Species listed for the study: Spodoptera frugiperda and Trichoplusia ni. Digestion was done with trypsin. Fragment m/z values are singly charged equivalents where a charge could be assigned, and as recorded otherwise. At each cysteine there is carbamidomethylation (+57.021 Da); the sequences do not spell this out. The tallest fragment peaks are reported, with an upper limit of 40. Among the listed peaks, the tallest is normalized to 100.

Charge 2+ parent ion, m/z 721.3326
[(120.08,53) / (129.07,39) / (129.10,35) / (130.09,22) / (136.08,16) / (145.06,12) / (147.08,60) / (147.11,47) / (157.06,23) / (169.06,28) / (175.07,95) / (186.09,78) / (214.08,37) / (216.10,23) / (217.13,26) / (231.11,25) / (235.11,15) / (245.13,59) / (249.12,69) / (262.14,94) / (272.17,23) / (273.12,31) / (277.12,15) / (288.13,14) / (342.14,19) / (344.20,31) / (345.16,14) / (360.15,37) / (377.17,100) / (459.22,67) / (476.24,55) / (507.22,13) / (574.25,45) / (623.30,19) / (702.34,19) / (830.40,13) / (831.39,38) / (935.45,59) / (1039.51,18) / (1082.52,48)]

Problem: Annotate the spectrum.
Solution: 147.11 y1 +K | 262.14 y2 +D | 377.17 y3 +D | 476.24 y4 +V | 623.30 y5 +F | 935.45 y8 +SQP | 1082.52 y9 +F | 175.07 b2 +SS | 360.15 b4 +GQ | 507.22 b5 +F | 129.10 y1-H2O | 130.09 y1-NH3 | 702.34 y6-H2O | 830.40 y7-H2O | 831.39 y7-NH3 | 459.22 y8-H2O++ | 157.06 b2-H2O | 214.08 b3-H2O | 342.14 b4-H2O | 147.08 a2 | 145.06 int. SG | 186.09 int. GQ | 216.10 int. SQ | 217.13 int. PF-CO | 235.11 int. FS | 245.13 int. PF | 273.12 int. SGQ | 344.20 int. PFV | 574.25 int. PFVDD | 120.08 Imm-F

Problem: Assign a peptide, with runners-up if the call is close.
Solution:
- SSGQFSQPFVDDK, 99%

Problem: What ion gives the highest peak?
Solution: That peak, m/z 377.17, is y3: the last 3 residues (DDK), charge 1+.